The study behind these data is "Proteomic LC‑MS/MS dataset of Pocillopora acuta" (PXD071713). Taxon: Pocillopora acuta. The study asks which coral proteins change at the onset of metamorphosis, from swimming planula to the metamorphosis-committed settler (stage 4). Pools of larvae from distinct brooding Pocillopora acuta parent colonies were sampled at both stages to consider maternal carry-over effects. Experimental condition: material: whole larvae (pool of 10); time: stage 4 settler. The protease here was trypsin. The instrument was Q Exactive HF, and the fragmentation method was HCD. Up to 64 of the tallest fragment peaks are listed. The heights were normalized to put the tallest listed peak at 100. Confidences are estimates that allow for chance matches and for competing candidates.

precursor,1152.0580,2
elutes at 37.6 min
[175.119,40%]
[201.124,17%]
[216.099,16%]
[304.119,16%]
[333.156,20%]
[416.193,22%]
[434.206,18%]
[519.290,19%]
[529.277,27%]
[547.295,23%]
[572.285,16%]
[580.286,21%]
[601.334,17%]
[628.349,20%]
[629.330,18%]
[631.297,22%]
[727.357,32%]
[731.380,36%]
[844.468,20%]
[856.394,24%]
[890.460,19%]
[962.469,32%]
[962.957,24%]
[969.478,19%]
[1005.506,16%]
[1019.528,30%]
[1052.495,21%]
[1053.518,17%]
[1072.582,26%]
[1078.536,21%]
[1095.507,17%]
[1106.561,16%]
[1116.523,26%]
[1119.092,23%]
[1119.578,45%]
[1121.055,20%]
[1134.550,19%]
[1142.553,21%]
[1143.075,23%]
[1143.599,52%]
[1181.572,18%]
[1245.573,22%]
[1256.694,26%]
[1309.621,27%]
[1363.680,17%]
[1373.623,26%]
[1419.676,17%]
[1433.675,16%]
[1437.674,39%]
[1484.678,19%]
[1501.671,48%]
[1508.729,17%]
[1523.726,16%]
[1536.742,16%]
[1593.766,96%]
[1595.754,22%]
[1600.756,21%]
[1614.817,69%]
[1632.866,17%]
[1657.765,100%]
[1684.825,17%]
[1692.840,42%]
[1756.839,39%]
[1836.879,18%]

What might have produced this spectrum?
1) FANTLVGVQQEM[Oxidation]LEFNQYR [confident, 99%]

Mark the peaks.
mz,ion
175.119,y1
333.156,b3
416.193,b4-H2O
434.206,b4
529.277,b5-H2O
547.295,b5
580.286,y4
628.349,b6-H2O
629.330,b6-NH3
727.357,y5
856.394,y6
969.478,y7
1078.536,y18^2+
1116.523,y8
1143.075,precursor-H2O^2+
1181.572,y9-CH4SO
1245.573,y9
1309.621,y10-CH4SO
1373.623,y10
1437.674,y11-CH4SO
1501.671,y11
1536.742,y12-CH4SO
1593.766,y13-CH4SO
1600.756,y12
1657.765,y13
1692.840,y14-CH4SO
1756.839,y14

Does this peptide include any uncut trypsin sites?
Missed cleavages: none.

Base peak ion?
m/z 1657.765 is identified as y13, representing the last 13 residues (GVQQEMLEFNQYR), charge 1+.

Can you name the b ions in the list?
b3, b4 and b5.